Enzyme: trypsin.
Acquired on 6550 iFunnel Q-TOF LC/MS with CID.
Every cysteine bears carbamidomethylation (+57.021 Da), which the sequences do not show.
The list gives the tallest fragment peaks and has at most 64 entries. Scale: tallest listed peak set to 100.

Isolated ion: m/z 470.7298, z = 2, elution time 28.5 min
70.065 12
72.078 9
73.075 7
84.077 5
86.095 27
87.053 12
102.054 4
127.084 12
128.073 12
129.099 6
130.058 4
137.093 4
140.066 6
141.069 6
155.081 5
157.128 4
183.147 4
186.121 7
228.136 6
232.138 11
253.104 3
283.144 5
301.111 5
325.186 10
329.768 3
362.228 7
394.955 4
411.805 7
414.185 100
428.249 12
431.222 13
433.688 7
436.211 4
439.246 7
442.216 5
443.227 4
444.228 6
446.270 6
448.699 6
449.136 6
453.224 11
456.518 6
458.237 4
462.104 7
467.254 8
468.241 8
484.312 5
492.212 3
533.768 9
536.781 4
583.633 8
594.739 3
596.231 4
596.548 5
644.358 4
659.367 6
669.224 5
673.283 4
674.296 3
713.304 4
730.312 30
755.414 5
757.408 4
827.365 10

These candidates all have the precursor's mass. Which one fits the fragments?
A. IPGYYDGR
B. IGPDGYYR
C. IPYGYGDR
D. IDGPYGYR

Result: A, IPGYYDGR.

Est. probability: 0.98
Annotation:
P immonium 70.065
L/I immonium 86.095
a2 183.147
y2 232.138
y7^2+ 414.185
b4 431.222
y4-18 492.212
internal-PGYYD 596.231
y5 673.283
y6 730.312
y7 827.365